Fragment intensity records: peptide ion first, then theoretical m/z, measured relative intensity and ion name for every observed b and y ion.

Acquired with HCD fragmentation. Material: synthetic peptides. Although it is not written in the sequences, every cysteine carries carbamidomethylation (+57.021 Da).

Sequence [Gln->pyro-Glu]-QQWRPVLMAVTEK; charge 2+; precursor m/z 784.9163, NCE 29
m/z 147.113 (559)(y1) m/z 276.155 (410)(y2) m/z 377.203 (999)(y3) m/z 446.245 (170)(b7 2+) m/z 476.271 (160)(y4)
m/z 511.766 (260)(b8 2+) m/z 582.278 (190)(b4) m/z 596.818 (60)(b10 2+) m/z 647.342 (140)(b11 2+) m/z 678.349 (120)(y6)
m/z 778.399 (200)(b6) m/z 791.433 (100)(y7) m/z 891.484 (450)(b7) m/z 987.554 (260)(y9) m/z 1022.524 (500)(b8)
m/z 1093.561 (679)(b9) m/z 1192.630 (869)(b10) m/z 1293.677 (330)(b11) m/z 1422.720 (460)(b12)

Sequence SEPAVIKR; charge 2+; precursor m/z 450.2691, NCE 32
m/z 175.119 (190)(y1) m/z 217.082 (210)(b2) m/z 258.187 (20)(y4 2+) m/z 293.705 (60)(y5 2+) m/z 303.214 (50)(y2)
m/z 314.135 (10)(b3) m/z 342.232 (999)(y6 2+) m/z 416.298 (180)(y3) m/z 515.366 (360)(y4) m/z 586.404 (420)(y5)
m/z 683.456 (929)(y6)

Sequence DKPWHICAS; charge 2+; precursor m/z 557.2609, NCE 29
m/z 106.050 (100)(y1) m/z 177.087 (90)(y2) m/z 244.129 (300)(b2) m/z 332.664 (30)(b5 2+) m/z 337.118 (200)(y3)
m/z 389.206 (40)(b6 2+) m/z 435.700 (170)(y7 2+) m/z 450.202 (50)(y4) m/z 469.221 (250)(b7 2+) m/z 499.747 (130)(y8 2+)
m/z 504.740 (270)(b8 2+) m/z 527.261 (30)(b4) m/z 587.261 (240)(y5) m/z 664.320 (140)(b5) m/z 773.340 (60)(y6)
m/z 777.404 (140)(b6) m/z 870.393 (999)(y7) m/z 937.435 (40)(b7) m/z 1008.472 (10)(b8)

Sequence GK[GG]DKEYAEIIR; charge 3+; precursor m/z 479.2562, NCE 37
m/z 175.119 (509)(y1) m/z 288.203 (360)(y2) m/z 300.167 (70)(b2) m/z 336.669 (20)(b5 2+) m/z 401.287 (699)(y3)
m/z 415.194 (60)(b3) m/z 418.201 (20)(b6 2+) m/z 511.287 (30)(y8 2+) m/z 530.330 (999)(y4) m/z 543.289 (40)(b4)
m/z 568.801 (70)(y9 2+) m/z 601.367 (889)(y5) m/z 672.331 (140)(b5) m/z 689.870 (30)(y10 2+) m/z 764.430 (450)(y6)
m/z 835.394 (40)(b6) m/z 893.473 (270)(y7) m/z 906.432 (30)(b7) m/z 1021.568 (70)(y8) m/z 1136.595 (60)(y9)

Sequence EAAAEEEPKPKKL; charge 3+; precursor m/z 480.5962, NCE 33
m/z 132.102 (110)(y1) m/z 201.087 (909)(b2) m/z 260.197 (569)(y2) m/z 272.124 (509)(b3) m/z 355.750 (160)(y6 2+)
m/z 484.792 (110)(y8 2+) m/z 485.345 (549)(y4) m/z 549.314 (440)(y9 2+) m/z 584.832 (999)(y10 2+) m/z 620.351 (689)(y11 2+)
m/z 655.869 (170)(y12 2+) m/z 710.492 (749)(y6) m/z 839.535 (120)(y7) m/z 968.578 (220)(y8) m/z 1097.620 (100)(y9)

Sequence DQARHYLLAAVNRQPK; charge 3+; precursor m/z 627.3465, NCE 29
m/z 147.113 (77)(y1) m/z 244.166 (230)(y2) m/z 386.180 (768)(b6 2+) m/z 406.741 (154)(y7 2+) m/z 442.259 (154)(y8 2+)
m/z 442.722 (999)(b7 2+) m/z 498.801 (154)(y9 2+) m/z 499.264 (615)(b8 2+) m/z 534.783 (538)(b9 2+) m/z 570.301 (307)(b10 2+)
m/z 608.290 (307)(b5) m/z 642.368 (307)(y5) m/z 741.437 (307)(y6) m/z 754.908 (77)(b13 2+) m/z 771.353 (154)(b6)
m/z 812.474 (384)(y7) m/z 818.937 (384)(b14 2+) m/z 883.511 (538)(y8) m/z 996.595 (230)(y9)

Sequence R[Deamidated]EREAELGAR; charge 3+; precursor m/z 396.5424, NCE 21
m/z 175.119 (60)(y1) m/z 208.634 (180)(y4 2+) m/z 246.156 (70)(y2) m/z 273.156 (10)(y5 2+) m/z 303.178 (999)(y3)
m/z 322.162 (20)(b5 2+) m/z 386.683 (80)(b6 2+) m/z 416.262 (599)(y4) m/z 443.236 (20)(b3) m/z 451.246 (130)(y8 2+)
m/z 507.254 (30)(b9 2+) m/z 515.767 (110)(y9 2+) m/z 545.304 (130)(y5) m/z 616.341 (20)(y6) m/z 643.316 (20)(b5)
m/z 772.358 (100)(b6)

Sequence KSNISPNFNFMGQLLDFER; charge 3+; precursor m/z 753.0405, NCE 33
m/z 175.119 (140)(y1) m/z 304.162 (40)(y2) m/z 330.177 (60)(b3) m/z 371.198 (20)(b7 2+) m/z 443.261 (120)(b4)
m/z 444.732 (50)(b8 2+) m/z 451.230 (260)(y3) m/z 501.754 (60)(b9 2+) m/z 530.293 (220)(b5) m/z 566.257 (320)(y4)
m/z 575.288 (130)(b10 2+) m/z 627.346 (30)(b6) m/z 679.341 (519)(y5) m/z 741.389 (290)(b7) m/z 792.425 (370)(y6)
m/z 888.457 (140)(b8) m/z 920.484 (130)(y7) m/z 977.505 (999)(y8) m/z 1002.500 (220)(b9) m/z 1108.546 (450)(y9)
m/z 1149.569 (90)(b10) m/z 1255.614 (140)(y10) m/z 1369.657 (70)(y11)

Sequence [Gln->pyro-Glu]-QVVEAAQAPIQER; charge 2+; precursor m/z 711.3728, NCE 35
m/z 175.119 (170)(y1) m/z 211.108 (20)(b2) m/z 304.162 (60)(y2) m/z 310.176 (579)(b3) m/z 432.220 (90)(y3)
m/z 439.219 (579)(b4) m/z 510.256 (380)(b5) m/z 545.304 (30)(y4) m/z 581.293 (100)(b6) m/z 642.357 (999)(y5)
m/z 713.394 (699)(y6) m/z 780.389 (60)(b8) m/z 841.453 (549)(y7) m/z 877.441 (30)(b9) m/z 912.490 (509)(y8)
m/z 983.527 (310)(y9) m/z 1112.569 (120)(y10)

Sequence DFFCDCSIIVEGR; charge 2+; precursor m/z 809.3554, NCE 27
m/z 175.119 (40)(y1) m/z 232.140 (440)(y2) m/z 263.103 (649)(b2) m/z 361.183 (609)(y3) m/z 410.171 (240)(b3)
m/z 460.251 (699)(y4) m/z 570.202 (50)(b4) m/z 573.336 (719)(y5) m/z 604.774 (200)(y10 2+) m/z 678.308 (370)(y11 2+)
m/z 685.229 (60)(b5) m/z 686.420 (230)(y6) m/z 751.842 (10)(y12 2+) m/z 773.452 (400)(y7) m/z 845.259 (40)(b6)
m/z 932.291 (40)(b7) m/z 933.482 (490)(y8) m/z 1045.375 (70)(b8) m/z 1048.509 (999)(y9) m/z 1158.459 (60)(b9)
m/z 1208.540 (999)(y10) m/z 1257.528 (30)(b10) m/z 1355.608 (270)(y11)

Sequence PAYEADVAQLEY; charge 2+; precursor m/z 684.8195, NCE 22
m/z 169.097 (20)(b2) m/z 182.081 (320)(y1) m/z 311.124 (190)(y2) m/z 332.160 (30)(b3) m/z 424.208 (160)(y3)
m/z 461.203 (70)(b4) m/z 532.240 (80)(b5) m/z 552.266 (70)(y4) m/z 623.304 (90)(y5) m/z 647.267 (240)(b6)
m/z 722.372 (10)(y6) m/z 746.336 (430)(b7) m/z 817.373 (280)(b8) m/z 945.431 (999)(b9) m/z 1058.515 (390)(b10)
m/z 1187.558 (220)(b11)

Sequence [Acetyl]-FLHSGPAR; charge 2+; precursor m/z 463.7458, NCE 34
m/z 175.119 (240)(y1) m/z 303.170 (20)(b2) m/z 312.664 (490)(y6 2+) m/z 343.209 (40)(y3) m/z 369.206 (70)(y7 2+)
m/z 400.230 (310)(y4) m/z 440.229 (100)(b3) m/z 487.262 (999)(y5) m/z 527.261 (30)(b4) m/z 584.283 (20)(b5)
m/z 624.321 (500)(y6) m/z 737.405 (80)(y7)